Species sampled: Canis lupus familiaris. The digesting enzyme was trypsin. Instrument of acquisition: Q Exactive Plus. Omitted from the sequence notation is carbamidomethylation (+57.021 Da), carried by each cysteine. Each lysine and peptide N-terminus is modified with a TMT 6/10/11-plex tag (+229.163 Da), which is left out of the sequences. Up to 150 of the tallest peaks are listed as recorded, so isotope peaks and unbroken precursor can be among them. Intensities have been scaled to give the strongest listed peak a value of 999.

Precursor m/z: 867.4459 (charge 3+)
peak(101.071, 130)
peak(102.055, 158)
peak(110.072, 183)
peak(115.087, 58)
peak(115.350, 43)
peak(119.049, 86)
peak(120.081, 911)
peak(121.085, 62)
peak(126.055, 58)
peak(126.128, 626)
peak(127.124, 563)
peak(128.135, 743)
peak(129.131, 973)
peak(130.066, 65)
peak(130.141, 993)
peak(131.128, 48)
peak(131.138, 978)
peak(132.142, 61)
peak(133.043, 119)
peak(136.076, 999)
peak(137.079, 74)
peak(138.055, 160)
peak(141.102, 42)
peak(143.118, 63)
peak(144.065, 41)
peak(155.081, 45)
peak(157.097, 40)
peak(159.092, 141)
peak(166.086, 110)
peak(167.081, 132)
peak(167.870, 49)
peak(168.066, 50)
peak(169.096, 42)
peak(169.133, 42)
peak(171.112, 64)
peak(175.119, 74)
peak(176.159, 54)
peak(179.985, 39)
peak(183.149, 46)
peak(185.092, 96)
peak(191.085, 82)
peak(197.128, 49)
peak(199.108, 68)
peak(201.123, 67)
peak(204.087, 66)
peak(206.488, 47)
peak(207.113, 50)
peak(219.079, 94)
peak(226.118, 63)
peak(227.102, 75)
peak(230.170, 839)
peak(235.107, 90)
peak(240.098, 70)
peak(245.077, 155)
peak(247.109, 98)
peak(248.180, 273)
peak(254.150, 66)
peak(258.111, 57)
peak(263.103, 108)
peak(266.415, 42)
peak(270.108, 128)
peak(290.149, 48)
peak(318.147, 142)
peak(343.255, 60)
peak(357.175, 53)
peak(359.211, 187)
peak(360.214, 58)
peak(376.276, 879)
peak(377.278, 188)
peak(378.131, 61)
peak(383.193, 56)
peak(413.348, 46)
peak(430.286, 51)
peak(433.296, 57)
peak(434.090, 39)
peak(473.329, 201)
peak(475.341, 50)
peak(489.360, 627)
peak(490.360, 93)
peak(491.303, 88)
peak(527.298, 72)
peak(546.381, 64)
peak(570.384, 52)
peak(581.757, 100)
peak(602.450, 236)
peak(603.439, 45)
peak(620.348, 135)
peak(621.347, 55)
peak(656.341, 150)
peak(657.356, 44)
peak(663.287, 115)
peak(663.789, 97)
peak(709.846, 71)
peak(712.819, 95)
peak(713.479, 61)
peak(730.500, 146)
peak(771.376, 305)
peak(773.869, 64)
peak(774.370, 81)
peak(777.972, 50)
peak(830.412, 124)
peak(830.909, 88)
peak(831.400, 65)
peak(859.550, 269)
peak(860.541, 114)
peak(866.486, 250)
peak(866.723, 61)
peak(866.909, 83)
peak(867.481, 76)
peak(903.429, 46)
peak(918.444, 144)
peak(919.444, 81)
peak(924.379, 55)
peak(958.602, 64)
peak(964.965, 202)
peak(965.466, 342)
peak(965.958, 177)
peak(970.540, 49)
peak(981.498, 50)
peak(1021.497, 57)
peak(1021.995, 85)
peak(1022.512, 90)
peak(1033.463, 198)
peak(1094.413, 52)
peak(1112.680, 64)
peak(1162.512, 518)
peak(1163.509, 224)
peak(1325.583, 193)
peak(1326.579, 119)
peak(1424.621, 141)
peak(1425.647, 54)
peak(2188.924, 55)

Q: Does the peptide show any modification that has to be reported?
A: Yes, the peptide carries oxidation on M11.

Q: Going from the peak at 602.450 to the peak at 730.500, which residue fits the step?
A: A difference of 128.050 is observed; it matches glutamine (Q), residue mass 128.059.

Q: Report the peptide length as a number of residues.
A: Number of residues: 18.

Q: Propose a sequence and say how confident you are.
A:
1. EPAEDFDEYVM[Oxidation]AVEQIIK [0.99]

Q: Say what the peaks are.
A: 101.071 = immonium Q, 102.055 = immonium E, 120.081 = immonium F, 121.085 = immonium F M+1, 126.128 = tag reporter, 127.124 = tag reporter, 128.135 = tag reporter, 129.131 = tag reporter, 130.141 = tag reporter, 131.138 = tag reporter, 132.142 = tag reporter M+1, 136.076 = immonium Y, 137.079 = immonium Y M+1, 141.102 = PA-28 internal, 143.118 = AV-28 internal, 169.096 = PA internal, 171.112 = AV internal, 191.085 = M[Oxidation]A-28 internal, 219.079 = M[Oxidation]A internal, 230.170 = whole tag, 235.107 = DF-28 internal, 245.077 = ED internal, 247.109 = VM[Oxidation] internal, 263.103 = DF internal, 318.147 = VM[Oxidation]A internal, 357.175 = VEQ internal, 359.211 = b1, 360.214 = b1 M+1, 376.276 = y1, 377.278 = y1 M+1, 378.131 = DFD internal, 489.360 = y2, 490.360 = y2 M+1, 527.298 = b3, 602.450 = y3, 656.341 = b4, 713.479 = y4-17, 730.500 = y4, 771.376 = b5, 859.550 = y5, 918.444 = b6, 919.444 = b6 M+1, 958.602 = y6, 1033.463 = b7, 1112.680 = y8-64, 1162.512 = b8, 1163.509 = b8 M+1, 1325.583 = b9, 1326.579 = b9 M+1, 1424.621 = b10

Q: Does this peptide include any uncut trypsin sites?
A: No missed sites.

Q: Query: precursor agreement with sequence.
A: Calculated m/z: 867.4450; error: +1.0 ppm.

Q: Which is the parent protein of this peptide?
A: Complement C3 (C3, A0A8C0NYP3), residues 1603 to 1620.

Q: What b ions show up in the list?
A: b1, b3, b4, b5, b6, b7, b8, b9 and b10.